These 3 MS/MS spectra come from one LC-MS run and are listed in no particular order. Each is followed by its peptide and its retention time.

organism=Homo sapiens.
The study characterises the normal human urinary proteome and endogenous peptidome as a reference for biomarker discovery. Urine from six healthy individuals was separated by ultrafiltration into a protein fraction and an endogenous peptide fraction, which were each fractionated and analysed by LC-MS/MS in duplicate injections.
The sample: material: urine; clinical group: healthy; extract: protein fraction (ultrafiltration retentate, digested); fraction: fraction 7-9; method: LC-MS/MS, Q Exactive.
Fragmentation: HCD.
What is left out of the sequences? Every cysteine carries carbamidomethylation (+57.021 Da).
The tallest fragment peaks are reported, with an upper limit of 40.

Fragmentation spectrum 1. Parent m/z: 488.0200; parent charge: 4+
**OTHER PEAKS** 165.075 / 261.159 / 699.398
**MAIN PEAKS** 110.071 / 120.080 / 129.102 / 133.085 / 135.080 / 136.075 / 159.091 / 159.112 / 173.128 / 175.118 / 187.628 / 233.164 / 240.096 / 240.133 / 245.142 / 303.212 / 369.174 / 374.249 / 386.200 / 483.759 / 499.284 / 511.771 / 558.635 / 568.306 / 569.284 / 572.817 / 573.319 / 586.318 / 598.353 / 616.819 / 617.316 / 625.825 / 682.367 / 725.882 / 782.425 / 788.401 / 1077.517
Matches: {"KEQLSLLDRFTEDAKR": "good"}
Assigned peaks: Imm-F = 120.08 | y1 = 175.12 | y3^2 = 187.63 | b2-H2O = 240.13 | y4^2 = 245.14 | y2 = 303.21 | b3-NH3 = 369.17 | y3 = 374.25 | b3 = 386.20 | precursor-NH3^4 = 483.76 | b4 = 499.28 | y8^2 = 511.77 | b5-H2O = 568.31 | y9^2 = 569.28 | b5 = 586.32 | y10-H2O^2 = 616.82 | y10-NH3^2 = 617.32 | y10^2 = 625.83 | y11^2 = 682.37 | b6 = 699.40 | y12^2 = 725.88 | y13^2 = 782.43 | b13^2 = 788.40
tR = 32.6 min

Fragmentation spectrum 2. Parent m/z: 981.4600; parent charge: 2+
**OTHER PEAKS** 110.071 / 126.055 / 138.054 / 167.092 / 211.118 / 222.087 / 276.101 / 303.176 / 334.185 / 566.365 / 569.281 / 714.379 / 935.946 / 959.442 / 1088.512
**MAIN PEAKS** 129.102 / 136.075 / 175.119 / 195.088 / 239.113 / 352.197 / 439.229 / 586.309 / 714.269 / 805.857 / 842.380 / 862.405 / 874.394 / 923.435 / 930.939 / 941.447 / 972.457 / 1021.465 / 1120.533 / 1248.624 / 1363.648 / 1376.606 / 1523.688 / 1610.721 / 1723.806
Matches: {"THLSCDKVFCQPWQR": "firm"}
Assigned peaks: Imm-H = 110.07 | y1 = 175.12 | a2 = 211.12 | b2 = 239.11 | y2 = 303.18 | b3-H2O = 334.19 | b3 = 352.20 | b4 = 439.23 | y4-NH3 = 569.28 | y4 = 586.31 | y12^2 = 805.86 | b7 = 842.38 | y13^2 = 862.41 | y6 = 874.39 | b8-H2O = 923.44 | y14^2 = 930.94 | b8 = 941.45 | precursor-H2O^2 = 972.46 | y7 = 1021.47 | b9 = 1088.51 | y8 = 1120.53 | y9 = 1248.62 | y10 = 1363.65 | b11 = 1376.61 | y11 = 1523.69 | y12 = 1610.72 | y13 = 1723.81
tR = 27.4 min

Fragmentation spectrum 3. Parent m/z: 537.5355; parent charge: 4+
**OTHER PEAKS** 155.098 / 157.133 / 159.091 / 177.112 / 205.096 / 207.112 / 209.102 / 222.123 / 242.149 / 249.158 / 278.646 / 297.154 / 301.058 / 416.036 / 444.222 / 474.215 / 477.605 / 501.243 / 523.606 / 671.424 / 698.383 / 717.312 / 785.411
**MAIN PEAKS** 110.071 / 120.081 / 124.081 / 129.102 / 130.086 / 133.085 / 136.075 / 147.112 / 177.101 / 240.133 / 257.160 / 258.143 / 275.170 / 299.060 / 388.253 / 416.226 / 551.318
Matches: {"[Gln->pyro-Glu]-QKGFGTDFKKLESFYIQK": "firm"}
Assigned peaks: Imm-F = 120.08 | y1-H2O = 129.10 | y1-NH3 = 130.09 | Imm-Y = 136.08 | y1 = 147.11 | int(GF-CO) = 177.10 | int(GF) = 205.10 | b2-H2O = 222.12 | b2 = 240.13 | int(IQ) = 242.15 | y2-H2O = 257.16 | y2-NH3 = 258.14 | y2 = 275.17 | b3 = 297.15 | y3 = 388.25 | a4 = 416.23 | b4 = 444.22 | y11^3 = 477.61 | b5 = 501.24 | y4 = 551.32 | y5 = 698.38 | b7 = 717.31 | y6 = 785.41
tR = 38.7 min